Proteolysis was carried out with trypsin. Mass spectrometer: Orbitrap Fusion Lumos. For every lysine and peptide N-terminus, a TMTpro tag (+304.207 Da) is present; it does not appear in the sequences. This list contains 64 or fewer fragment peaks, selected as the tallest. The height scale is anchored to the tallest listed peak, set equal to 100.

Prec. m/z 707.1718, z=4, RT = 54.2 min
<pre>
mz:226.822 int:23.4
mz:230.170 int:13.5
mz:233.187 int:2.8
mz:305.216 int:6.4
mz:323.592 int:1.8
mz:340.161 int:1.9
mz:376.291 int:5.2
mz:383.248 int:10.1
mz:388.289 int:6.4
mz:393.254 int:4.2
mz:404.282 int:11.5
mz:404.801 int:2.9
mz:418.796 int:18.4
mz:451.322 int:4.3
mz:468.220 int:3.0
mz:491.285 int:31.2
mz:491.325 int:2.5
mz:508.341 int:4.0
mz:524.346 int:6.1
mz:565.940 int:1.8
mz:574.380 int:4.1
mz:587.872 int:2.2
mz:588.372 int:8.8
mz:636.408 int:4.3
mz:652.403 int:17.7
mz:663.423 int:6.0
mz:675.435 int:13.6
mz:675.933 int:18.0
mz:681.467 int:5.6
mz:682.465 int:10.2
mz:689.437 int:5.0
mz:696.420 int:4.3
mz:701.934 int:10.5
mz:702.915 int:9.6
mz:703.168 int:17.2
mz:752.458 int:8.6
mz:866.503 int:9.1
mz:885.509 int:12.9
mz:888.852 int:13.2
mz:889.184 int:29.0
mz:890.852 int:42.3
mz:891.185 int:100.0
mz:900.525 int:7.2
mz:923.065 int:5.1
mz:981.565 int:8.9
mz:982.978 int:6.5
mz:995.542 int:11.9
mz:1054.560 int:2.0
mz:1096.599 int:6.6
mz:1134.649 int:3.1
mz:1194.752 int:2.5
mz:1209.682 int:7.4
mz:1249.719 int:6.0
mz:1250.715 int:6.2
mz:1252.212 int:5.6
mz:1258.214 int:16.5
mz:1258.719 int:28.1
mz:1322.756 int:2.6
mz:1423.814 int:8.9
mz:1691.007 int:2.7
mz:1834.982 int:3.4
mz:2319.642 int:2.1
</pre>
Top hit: VKPNQQVTIIDSEGKTR - near certain
Formula: C105[13C]21H216N28[15N]6O37
Mass error: -0.4 ppm
Matched intensity: 33%
Bonds covered: 11 of 16
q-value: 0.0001
Observed mass: 2824.658 Da
Explained peaks:
<pre>
mz:226.822 int:23.4 [?]
mz:230.170 int:13.5 [?]
mz:233.187 int:2.8 [?]
mz:305.216 int:6.4 [tag ion]
mz:323.592 int:1.8 [?]
mz:340.161 int:1.9 [internal-PNQ]
mz:376.291 int:5.2 [a1]
mz:383.248 int:10.1 [y4++]
mz:388.289 int:6.4 [?]
mz:393.254 int:4.2 [?]
mz:404.282 int:11.5 [b1]
mz:404.801 int:2.9 [?]
mz:418.796 int:18.4 [b2++]
mz:451.322 int:4.3 [?]
mz:468.220 int:3.0 [internal-PNQQ]
mz:491.285 int:31.2 [y6++]
mz:491.325 int:2.5 [?]
mz:508.341 int:4.0 [?]
mz:524.346 int:6.1 [b4++]
mz:565.940 int:1.8 [?]
mz:574.380 int:4.1 [?]
mz:587.872 int:2.2 [?]
mz:588.372 int:8.8 [b5++]
mz:636.408 int:4.3 [?]
mz:652.403 int:17.7 [b6++]
mz:663.423 int:6.0 [?]
mz:675.435 int:13.6 [?]
mz:675.933 int:18.0 [?]
mz:681.467 int:5.6 [?]
mz:682.465 int:10.2 [?]
mz:689.437 int:5.0 [?]
mz:696.420 int:4.3 [?]
mz:701.934 int:10.5 [b7++]
mz:702.915 int:9.6 [parent-NH3++++]
mz:703.168 int:17.2 [parent-NH3++++ isotope]
mz:752.458 int:8.6 [b8++]
mz:866.503 int:9.1 [?]
mz:885.509 int:12.9 [?]
mz:888.852 int:13.2 [?]
mz:889.184 int:29.0 [?]
mz:890.852 int:42.3 [?]
mz:891.185 int:100.0 [?]
mz:900.525 int:7.2 [?]
mz:923.065 int:5.1 [b11++]
mz:981.565 int:8.9 [y6]
mz:982.978 int:6.5 [?]
mz:995.542 int:11.9 [y15++]
mz:1054.560 int:2.0 [?]
mz:1096.599 int:6.6 [y7]
mz:1134.649 int:3.1 [?]
mz:1194.752 int:2.5 [?]
mz:1209.682 int:7.4 [y8]
mz:1249.719 int:6.0 [?]
mz:1250.715 int:6.2 [?]
mz:1252.212 int:5.6 [?]
mz:1258.214 int:16.5 [?]
mz:1258.719 int:28.1 [?]
mz:1322.756 int:2.6 [y9]
mz:1423.814 int:8.9 [y10]
mz:1691.007 int:2.7 [?]
mz:1834.982 int:3.4 [?]
mz:2319.642 int:2.1 [?]
</pre>